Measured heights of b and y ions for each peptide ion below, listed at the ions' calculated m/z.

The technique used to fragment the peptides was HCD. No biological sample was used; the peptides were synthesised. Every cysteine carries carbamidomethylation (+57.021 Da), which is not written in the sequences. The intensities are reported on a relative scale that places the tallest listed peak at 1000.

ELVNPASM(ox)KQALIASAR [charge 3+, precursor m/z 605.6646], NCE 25
175.12  20 y1, 243.13  230 b2, 259.16  20 y5++, 315.70  20 y6++, 333.19  60 y3, 342.20  60 b3, 404.23  250 y4, 456.25  60 b4
479.30  20 y9++, 493.75  20 b9++, 517.31  290 y5, 552.81  20 y10++, 557.78  20 b10++, 593.30  30 b11++, 596.33  120 y11++, 630.39  160 y6
631.85  70 y12++, 649.84  20 b12++, 680.37  1000 y13++, 701.43  110 y7, 706.38  20 b13++, 737.40  540 y14++, 786.93  380 y15++, 829.49  40 y8

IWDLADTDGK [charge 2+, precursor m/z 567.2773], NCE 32
147.11  10 y1, 204.13  140 y2, 300.17  210 b2, 319.16  80 y3, 415.20  210 b3, 420.21  190 y4, 510.74  10 y9++, 535.24  150 y5
606.27  280 y6, 719.36  290 y7, 834.38  1000 y8, 1020.46  310 y9

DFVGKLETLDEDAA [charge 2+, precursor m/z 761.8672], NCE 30
161.09  190 y2, 263.10  1000 b2, 276.12  110 y3, 362.17  210 b3, 547.29  90 b5, 660.37  150 b6, 789.41  220 b7, 890.46  180 b8
1003.55  140 b9, 1118.57  160 b10, 1161.56  140 y11, 1362.64  180 b12

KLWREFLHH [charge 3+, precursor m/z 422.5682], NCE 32
156.08  1000 y1, 293.14  40 y2, 406.22  20 y3, 419.72  10 y6++, 512.76  160 y7++, 555.81  30 b8++, 569.30  240 y8++, 860.48  30 b6
973.56  70 b7

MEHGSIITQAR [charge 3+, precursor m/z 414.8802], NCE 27
175.12  90 y1, 238.13  50 y4++, 246.16  90 y2, 261.09  10 b2, 294.68  20 y5++, 374.21  230 y3, 398.15  40 b3, 455.17  30 b4
475.26  1000 y4, 542.20  160 b5, 588.35  150 y5, 655.29  320 b6, 768.37  40 b7

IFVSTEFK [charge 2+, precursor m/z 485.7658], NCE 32
147.11  70 y1, 261.16  360 b2, 294.18  390 y2, 423.22  70 y3, 524.27  130 y4, 611.30  510 y5, 710.37  1000 y6, 857.44  470 y7

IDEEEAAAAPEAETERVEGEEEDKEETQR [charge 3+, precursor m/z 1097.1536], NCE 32
175.12  98 y1, 229.12  281 b2, 303.18  24 y2, 358.16  195 b3, 404.23  98 y3, 487.20  122 b4, 533.27  98 y4, 616.25  73 b5
662.31  37 y5, 675.29  24 y11++, 687.28  122 b6, 758.32  122 b7, 790.41  378 y6, 829.36  110 b8, 867.40  73 y14++, 900.39  49 b9
905.43  49 y7, 906.42  37 b17++, 931.92  12 y15++, 982.45  85 y16++, 1034.47  37 y8, 1046.97  37 y17++, 1082.49  134 y18++, 1147.01  37 y19++
1163.52  37 y9, 1195.53  1000 y20++, 1231.05  524 y21++, 1266.57  598 y22++, 1302.09  378 y23++, 1337.61  281 y24++, 1349.58  73 y11, 1402.13  98 y25++
1466.65  24 y26++, 1478.62  24 y12

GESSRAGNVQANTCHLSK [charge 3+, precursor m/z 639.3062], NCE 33
147.11  100 y1, 187.07  240 b2, 234.14  210 y2, 274.10  30 b3, 347.23  110 y3, 373.19  20 y6++, 380.17  50 b8++, 429.71  170 b9++
430.21  110 y7++, 465.73  90 y8++, 484.29  160 y4, 493.74  50 b10++, 517.24  80 b5, 529.25  50 b11++, 529.76  30 y9++, 588.27  40 b6
636.80  20 b13++, 644.32  180 y5, 645.30  110 b7, 745.37  240 y6, 759.34  1000 b8, 785.34  80 b15++, 821.91  40 y15++, 841.89  50 b16++
858.41  540 b9, 859.41  630 y7, 865.42  280 y16++, 885.40  20 b17++, 930.45  780 y8, 986.47  160 b10, 1057.50  60 b11, 1058.50  190 y9
1432.62  40 b14

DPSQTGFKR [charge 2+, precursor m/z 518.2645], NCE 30
175.12  80 y1, 213.09  70 b2, 300.12  40 b3, 368.71  20 y6++, 412.22  120 y7++, 428.18  20 b4, 450.28  10 y3, 460.75  1000 y8++
507.30  120 y4, 529.23  20 b5, 608.35  220 y5, 736.41  120 y6, 823.44  200 y7

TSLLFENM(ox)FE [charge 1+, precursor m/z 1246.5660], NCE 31
189.09  154 b2, 295.13  123 y2, 302.17  1000 b3, 415.26  523 b4, 442.16  446 y3, 556.21  400 y4, 562.32  154 b5, 685.25  215 y5
691.37  154 b6, 805.41  123 b7, 952.44  277 b8

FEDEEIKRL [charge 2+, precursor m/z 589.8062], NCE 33
277.12  290 b2, 288.20  130 y2, 329.72  10 y5++, 392.15  160 b3, 394.24  50 y6++, 416.30  210 y3, 451.75  210 y7++, 516.27  190 y8++
521.19  30 b4, 524.26  50 b8++, 529.38  270 y4, 650.23  30 b5, 658.42  300 y5, 787.47  320 y6, 902.49  1000 y7, 1031.54  290 y8

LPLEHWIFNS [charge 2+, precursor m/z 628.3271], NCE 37
106.05  110 y1, 211.14  200 b2, 220.09  320 y2, 367.16  70 y3, 388.71  260 b6++, 453.27  80 b4, 590.33  510 b5, 776.41  1000 b6
889.49  290 b7, 1036.56  70 b8

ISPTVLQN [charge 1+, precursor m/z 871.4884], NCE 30
261.12  420 y2, 298.18  780 b3, 374.20  400 y3, 399.22  180 b4, 498.29  1000 b5, 611.38  320 b6, 671.37  820 y6, 739.43  150 b7

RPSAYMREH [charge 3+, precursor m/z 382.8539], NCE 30
156.08  530 y1, 254.16  130 b2, 286.63  60 y4++, 341.19  310 b3, 368.17  140 y5++, 412.23  1000 b4, 431.72  480 b7++, 441.22  310 y3
495.73  230 y8++, 496.24  410 b8++, 572.26  740 y4, 575.29  300 b5, 706.33  60 b6, 735.32  270 y5, 806.36  110 y6, 893.39  170 y7
990.45  80 y8